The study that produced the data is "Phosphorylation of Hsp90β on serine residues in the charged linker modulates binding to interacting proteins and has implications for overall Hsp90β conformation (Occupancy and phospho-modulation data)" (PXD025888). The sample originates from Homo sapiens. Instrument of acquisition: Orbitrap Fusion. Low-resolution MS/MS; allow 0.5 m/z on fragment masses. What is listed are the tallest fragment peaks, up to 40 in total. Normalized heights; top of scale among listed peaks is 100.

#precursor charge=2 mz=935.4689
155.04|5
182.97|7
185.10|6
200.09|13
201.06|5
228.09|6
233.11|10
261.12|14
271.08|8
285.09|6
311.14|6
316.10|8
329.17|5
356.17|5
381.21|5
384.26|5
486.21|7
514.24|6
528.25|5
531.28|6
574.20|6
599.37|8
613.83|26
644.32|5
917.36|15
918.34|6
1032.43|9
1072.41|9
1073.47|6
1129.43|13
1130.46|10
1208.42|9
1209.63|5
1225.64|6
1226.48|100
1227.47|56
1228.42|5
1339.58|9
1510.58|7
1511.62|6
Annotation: {"y1 +R[Label:13C(6)15N(4)]": 185.10, "y2 +M": 316.10, "y4 +EE": 574.20, "y7 +ITE": 917.36, "y8 +D": 1032.43, "y9 +P": 1129.43, "y10 +P": 1226.48, "y10^2+": 613.83, "y11 +L": 1339.58, "y13 +GN": 1510.58, "b2 +LF": 261.12, "b5 +VGN": 531.28, "b6 +L": 644.32, "y10-18": 1208.42, "b5-17": 514.24, "a2": 233.11, "y7 isotope": 918.34, "y9 isotope": 1130.46, "y10 isotope": 1227.47, "y13 isotope": 1511.62}
Suggested sequence: LFVGNLPPDITEEEMR[Label:13C(6)15N(4)]
Est. probability: 99%
PTMs: a heavy SILAC label on R16 | Elemental formula: C76[13C]6H130N16[15N]4O27S | Theoretical neutral mass: 1868.9218 Da | Mass error: +0.8 ppm | Explained intensity: 72% | Cleavages seen: 10 of 15